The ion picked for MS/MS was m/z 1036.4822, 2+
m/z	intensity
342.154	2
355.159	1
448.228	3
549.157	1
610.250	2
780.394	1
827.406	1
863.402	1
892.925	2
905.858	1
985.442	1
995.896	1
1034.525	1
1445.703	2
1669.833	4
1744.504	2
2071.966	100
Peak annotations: 448.228 y3, 1669.833 y14, 892.925 y15^2+, 610.250 b6-18, 2071.966 precursor
Interpretation: EASDPQPEDVDGGLK(+86.04)SWR
Chance of being right: 35%
Competing matches: none close

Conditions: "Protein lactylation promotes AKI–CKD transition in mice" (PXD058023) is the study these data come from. Source species: Mus musculus. The sample: material: kidney. Cleavage enzyme: trypsin. Run on timsTOF Pro. Fragment m/z values are singly charged equivalents where a charge could be assigned, and as recorded otherwise.